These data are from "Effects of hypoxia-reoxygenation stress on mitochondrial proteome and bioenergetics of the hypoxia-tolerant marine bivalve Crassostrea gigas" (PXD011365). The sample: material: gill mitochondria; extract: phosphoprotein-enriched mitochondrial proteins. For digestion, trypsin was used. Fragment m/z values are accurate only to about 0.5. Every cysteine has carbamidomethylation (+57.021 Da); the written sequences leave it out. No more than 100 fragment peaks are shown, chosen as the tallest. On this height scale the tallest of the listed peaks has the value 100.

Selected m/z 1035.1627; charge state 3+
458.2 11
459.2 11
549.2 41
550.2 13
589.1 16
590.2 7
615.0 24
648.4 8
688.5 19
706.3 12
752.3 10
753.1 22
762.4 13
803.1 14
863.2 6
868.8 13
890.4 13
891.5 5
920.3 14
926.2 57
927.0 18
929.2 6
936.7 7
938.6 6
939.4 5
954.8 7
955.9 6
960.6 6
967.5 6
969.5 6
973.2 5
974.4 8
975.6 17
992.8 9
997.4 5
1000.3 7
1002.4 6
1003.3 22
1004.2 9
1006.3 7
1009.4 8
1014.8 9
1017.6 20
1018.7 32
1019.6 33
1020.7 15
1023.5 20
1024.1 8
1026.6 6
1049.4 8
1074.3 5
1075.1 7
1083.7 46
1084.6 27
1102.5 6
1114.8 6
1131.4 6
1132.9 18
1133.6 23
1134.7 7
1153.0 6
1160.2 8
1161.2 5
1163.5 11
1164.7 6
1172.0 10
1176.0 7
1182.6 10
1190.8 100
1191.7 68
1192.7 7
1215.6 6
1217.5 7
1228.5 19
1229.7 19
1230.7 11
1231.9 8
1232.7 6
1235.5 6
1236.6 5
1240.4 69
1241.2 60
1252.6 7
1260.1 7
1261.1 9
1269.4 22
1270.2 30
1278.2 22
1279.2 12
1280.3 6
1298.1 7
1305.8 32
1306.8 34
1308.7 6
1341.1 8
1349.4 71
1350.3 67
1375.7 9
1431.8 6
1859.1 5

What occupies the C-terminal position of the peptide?
Arginine, symbol R.

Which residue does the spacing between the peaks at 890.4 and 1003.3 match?
Measured gap 112.9 versus residue mass 113.1: a match to leucine or isoleucine (L/I).

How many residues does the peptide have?
Peptide length = 27 residues.

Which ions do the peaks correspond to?
549.2,y(4)
648.4,y(5) +V
762.4,y(6) +N
890.4,y(7) +Q
1003.3,y(8) +L
1131.4,y(9) +Q
615.0,y(10)^2 +P
1375.7,y(11) +F
688.5,y(11)^2
752.3,y(12)^2 +K
803.1,y(13)^2 +T
868.8,y(14)^2 +M
926.2,y(15)^2 +D
975.6,y(16)^2 +V
1018.7,y(17)^2 +S
1083.7,y(18)^2 +E
1132.9,y(19)^2 +V
1190.8,y(20)^2 +D
1240.4,y(21)^2 +V
1305.8,y(22)^2 +M
1349.4,y(23)^2 +S
1172.0,b(21)^2
1278.2,b(23)^2 +NV
706.3,b(7)-H2O
920.3,b(9)-H2O
1049.4,b(10)-H2O
1235.5,b(12)-H2O
1228.5,y(10) or b(22)^2
550.2,y(4) M+1
891.5,y(7) M+1
1004.2,y(8) M+1
1236.6,b(12)-H2O M+1

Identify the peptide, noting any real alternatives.
EGGYSMVDVESVDMTKFPQLQNVPYNR
Estimated confidence: 90%

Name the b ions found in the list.
b21 and b23.

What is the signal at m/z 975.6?
m/z 975.6 represents y(16)^2, namely the last 16 residues (VDMTKFPQLQNVPYNR), charge 2+.

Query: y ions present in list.
y4, y5, y6, y7, y8, y9, y10, y11, y12, y13, y14, y15, y16, y17, y18, y19, y20, y21, y22 and y23.